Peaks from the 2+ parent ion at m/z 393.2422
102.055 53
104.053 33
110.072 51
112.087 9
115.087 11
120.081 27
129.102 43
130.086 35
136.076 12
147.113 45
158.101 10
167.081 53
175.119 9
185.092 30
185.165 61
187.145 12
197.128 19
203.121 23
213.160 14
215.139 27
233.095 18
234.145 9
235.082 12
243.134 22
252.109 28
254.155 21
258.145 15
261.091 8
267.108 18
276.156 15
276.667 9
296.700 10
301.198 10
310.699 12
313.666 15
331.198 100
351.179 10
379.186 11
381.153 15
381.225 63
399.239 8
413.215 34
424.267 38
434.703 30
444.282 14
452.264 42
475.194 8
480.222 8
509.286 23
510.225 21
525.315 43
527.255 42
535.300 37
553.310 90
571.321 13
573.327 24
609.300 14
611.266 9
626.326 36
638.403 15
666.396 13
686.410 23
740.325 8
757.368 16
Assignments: 147.113 y1 | 234.145 y2 | 331.198 y3 | 444.282 y4 | 573.327 y5 | 686.410 y6 | 213.160 b2 | 129.102 y1-H2O | 130.086 y1-NH3 | 185.165 a2 | 102.055 immonium E
Match: VLEIPSK, secure
PTMs: none
Matched intensity: 26%
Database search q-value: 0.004
From protein: V-type proton ATPase subunit F (Atp6v1f, Q9D1K2)
Species: Mus musculus
Observed mass: 784.470 Da
Cleavage: one end was not made by the enzyme

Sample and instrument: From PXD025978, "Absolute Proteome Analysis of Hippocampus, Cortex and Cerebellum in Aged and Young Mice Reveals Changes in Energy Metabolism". Sample source (organism): Mus musculus. Recorded for this sample: strain: C57BL/10J; extract: SDS lysate, MED FASP LysC and trypsin digest. Digestion enzyme: trypsin. Acquisition: HCD on Q Exactive HF.